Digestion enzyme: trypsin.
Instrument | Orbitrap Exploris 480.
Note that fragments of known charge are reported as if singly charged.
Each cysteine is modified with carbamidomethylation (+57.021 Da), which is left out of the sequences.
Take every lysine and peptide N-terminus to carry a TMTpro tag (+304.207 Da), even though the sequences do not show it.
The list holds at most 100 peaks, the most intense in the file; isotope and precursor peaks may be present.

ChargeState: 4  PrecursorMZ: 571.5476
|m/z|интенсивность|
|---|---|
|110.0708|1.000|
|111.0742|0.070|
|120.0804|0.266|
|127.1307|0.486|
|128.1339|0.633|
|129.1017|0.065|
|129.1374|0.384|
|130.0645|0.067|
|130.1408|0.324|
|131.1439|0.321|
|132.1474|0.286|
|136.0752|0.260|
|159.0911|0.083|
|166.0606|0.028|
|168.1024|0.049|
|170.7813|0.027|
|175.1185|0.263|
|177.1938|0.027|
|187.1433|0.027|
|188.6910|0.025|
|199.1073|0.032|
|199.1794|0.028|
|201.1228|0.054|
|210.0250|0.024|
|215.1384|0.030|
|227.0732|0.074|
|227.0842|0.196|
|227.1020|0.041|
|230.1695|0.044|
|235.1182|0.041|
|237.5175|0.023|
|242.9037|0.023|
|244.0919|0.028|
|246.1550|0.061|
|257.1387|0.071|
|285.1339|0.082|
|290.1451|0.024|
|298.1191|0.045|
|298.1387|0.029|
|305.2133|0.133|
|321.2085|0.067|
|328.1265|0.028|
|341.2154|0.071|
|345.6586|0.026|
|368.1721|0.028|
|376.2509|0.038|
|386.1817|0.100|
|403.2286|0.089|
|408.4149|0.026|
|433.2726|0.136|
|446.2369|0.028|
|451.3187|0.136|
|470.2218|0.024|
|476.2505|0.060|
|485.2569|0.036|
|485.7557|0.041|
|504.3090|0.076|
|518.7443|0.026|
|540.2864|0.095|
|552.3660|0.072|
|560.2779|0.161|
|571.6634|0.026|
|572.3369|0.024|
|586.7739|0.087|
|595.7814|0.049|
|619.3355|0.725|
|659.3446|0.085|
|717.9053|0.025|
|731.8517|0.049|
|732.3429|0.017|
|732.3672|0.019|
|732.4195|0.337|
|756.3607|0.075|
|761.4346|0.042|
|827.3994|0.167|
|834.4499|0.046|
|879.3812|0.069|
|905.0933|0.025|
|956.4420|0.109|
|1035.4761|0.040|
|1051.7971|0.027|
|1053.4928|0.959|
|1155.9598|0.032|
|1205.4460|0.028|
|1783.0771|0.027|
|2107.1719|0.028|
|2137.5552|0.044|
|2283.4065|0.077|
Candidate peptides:
1. AGADLITFHPEASEHIDR, secure
Molecular formula: C94[13C]7H156N26[15N]2O32
Monoisotopic mass: 2282.1616 Da
Precursor mass error: -0.1 ppm
Bond coverage: 14 of 17
Precursor neutral mass: 2282.161 Da
Stretches of unproven order: I6-F8, S13-E14
Ions assigned: 110.0708 = imm(H), 111.0742 = imm(H) 13C, 120.0804 = imm(F), 127.1307 = reporter, 128.1339 = reporter, 129.1374 = reporter, 130.1408 = reporter, 131.1439 = reporter, 132.1474 = reporter, 175.1185 = y1, 187.1433 = int IT-CO, 199.1073 = int PE-CO, 215.1384 = int IT, 227.1020 = int PE, 235.1182 = int HP, 244.0919 = int GAD, 257.1387 = int FH-CO, 285.1339 = int FH, 290.1451 = y2, 298.1387 = int PEA, 305.2133 = whole tag, 368.1721 = int TFH-H2O, 376.2509 = b1, 386.1817 = int TFH, 403.2286 = y3, 433.2726 = b2, 504.3090 = b3, 540.2864 = y4, 586.7739 = y10-H2O++, 595.7814 = y10++, 619.3355 = b4, 732.4195 = b5, 756.3607 = y6, 827.3994 = y7, 956.4420 = y8, 1035.4761 = y9-H2O, 1053.4928 = y9